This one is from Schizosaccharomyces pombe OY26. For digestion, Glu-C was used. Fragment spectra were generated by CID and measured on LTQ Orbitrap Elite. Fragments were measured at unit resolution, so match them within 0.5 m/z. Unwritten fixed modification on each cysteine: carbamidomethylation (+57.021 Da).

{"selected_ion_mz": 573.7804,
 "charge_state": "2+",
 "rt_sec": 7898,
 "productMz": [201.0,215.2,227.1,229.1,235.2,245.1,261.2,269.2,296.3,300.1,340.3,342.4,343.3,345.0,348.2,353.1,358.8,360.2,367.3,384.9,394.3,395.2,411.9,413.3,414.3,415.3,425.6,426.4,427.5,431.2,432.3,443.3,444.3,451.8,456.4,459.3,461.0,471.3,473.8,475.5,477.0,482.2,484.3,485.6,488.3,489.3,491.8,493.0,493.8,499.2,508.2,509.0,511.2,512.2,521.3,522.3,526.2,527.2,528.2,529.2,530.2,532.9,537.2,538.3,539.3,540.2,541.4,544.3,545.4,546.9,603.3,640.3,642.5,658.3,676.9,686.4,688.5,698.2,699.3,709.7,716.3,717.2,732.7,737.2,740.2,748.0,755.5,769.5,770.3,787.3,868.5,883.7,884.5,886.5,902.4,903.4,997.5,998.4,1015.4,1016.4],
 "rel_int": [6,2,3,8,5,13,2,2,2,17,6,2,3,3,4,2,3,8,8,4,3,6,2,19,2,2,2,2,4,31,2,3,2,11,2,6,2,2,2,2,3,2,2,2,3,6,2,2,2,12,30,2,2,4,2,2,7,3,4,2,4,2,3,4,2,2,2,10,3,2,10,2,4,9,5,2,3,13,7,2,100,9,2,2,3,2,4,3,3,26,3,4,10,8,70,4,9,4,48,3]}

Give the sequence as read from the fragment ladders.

The 2+ precursor ion, m/z 573.7804, has neutral mass 1145.546 Da.

y ladder, starting at 19.018 for water plus a proton, read from the C-terminus:
y2 245.1: +226.1 = a gap that may be E + P, or L/I + L/I (this step gives no order)
y3 360.2: +115.1 = D
y4 431.2: +71.0 = A
y5 544.3: +113.1 = L/I
y6 658.3: +114.0 = N
From: last y ion; to: whole peptide (MH+); difference: 488.3 = residues left unassigned

b fragments, read from the N-terminus, starting with one proton (1.007):
b(n) 489.3: +488.3 = residues left unassigned
b(n) 603.3: +114.0 = N
b(n) 716.3: +113.0 = L/I
b(n) 787.3: +71.0 = A
b(n) 902.4: +115.1 = D
b(n) 1015.4: +113.0 = L/I
Last b ion to MH+ minus water: 113.1 = L/I

So far the sequence reads {488.3}NLADLL, with masses in place of the unread parts. Mass does not tell L from I, so L stands for either.

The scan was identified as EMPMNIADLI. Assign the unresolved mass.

EMPM accounts for the 488.3 gap (calc. 488.176).
Its calculated mass is 1145.546 Da, and the precursor gives 1145.546.

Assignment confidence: high
Marked peaks: 716.3: b6; 902.4: b8; 1015.4: b9; 431.2: y4; 787.3: b7; 413.3: y4-18; 698.2: b6-18; 245.1: y2; 603.3: b5; 544.3: y5; 717.2: b6+i; 997.5: b9-18; 658.3: y6; 360.2: y3; 526.2: y5-18; 489.3: b4; 903.4: b8+i; 545.4: y5+i; 1016.4: b9+i; 227.1: y2-18; 770.3: b7-17; 414.3: y4-18+i; 432.3: y4+i